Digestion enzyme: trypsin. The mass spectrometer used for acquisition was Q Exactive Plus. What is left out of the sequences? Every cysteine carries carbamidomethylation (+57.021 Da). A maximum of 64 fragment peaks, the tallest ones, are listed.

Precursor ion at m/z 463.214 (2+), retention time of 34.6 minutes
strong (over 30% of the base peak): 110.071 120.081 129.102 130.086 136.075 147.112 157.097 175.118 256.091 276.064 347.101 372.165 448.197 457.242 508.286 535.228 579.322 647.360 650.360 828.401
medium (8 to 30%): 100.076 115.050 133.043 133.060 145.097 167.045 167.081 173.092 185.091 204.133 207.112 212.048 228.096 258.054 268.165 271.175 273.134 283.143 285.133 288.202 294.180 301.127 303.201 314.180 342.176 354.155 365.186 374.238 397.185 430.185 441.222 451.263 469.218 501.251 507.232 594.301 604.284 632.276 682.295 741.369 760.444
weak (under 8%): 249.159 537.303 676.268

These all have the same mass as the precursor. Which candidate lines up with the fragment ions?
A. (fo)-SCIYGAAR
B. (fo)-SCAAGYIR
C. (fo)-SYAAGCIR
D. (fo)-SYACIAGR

(fo)-SCAAGYIR, candidate B. In terms of matched b and y ions, the counts are 3 for A, 8 for B, 2 for C and 1 for D.

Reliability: 85%
Identified fragments:
y5 579.322
y4 508.286
immonium Y 136.075
y6 650.360
y1 175.118
b2 276.064
b3 347.101
b2-H2O 258.054
y3 451.263
immonium C(cam) 133.043
y2 288.202
y2-NH3 271.175
y7-NH3 2+ 397.185